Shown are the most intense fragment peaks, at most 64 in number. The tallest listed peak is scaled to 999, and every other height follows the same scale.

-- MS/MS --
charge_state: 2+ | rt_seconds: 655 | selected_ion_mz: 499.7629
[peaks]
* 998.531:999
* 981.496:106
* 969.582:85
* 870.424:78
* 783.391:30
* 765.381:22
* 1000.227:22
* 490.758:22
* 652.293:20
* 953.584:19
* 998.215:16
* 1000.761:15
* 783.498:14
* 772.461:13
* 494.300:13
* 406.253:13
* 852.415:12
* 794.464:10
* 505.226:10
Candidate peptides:
#1 KSSSDFISK 90%
Modified residues: none
Formula: C43H71N11O16
Precursor error: +3.2 ppm
Intensity explained: 79%
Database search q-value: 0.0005
Organism: Homo sapiens
Observed mass: 997.511 Da
Order taken from the database: S3-D5
Annotated peaks:
998.53  precursor
870.42  y_8
783.39  y_7
765.38  b_7
490.76  precursor-H2O^2+
652.29  b_6
494.30  y_4
852.42  b_8
505.23  b_5

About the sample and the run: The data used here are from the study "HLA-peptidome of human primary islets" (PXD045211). organism=Homo sapiens. Islets lysed by bead beating in IGEPAL buffer; HLA-I complexes immunoprecipitated with W6/32 beads, peptides acid-eluted, 5 kDa filtered, C18 cleaned; nanoElute Aurora C18 60 min gradient on timsTOF SCP, DDA-PASEF. Recorded for this sample: material: pancreatic islets; clinical group: non-diabetic donor; treatment: none (untreated); extract: HLA class I-bound peptides (W6/32 immunoprecipitation). The peptides were measured without protease digestion. Measurements were performed with timsTOF SCP as the instrument.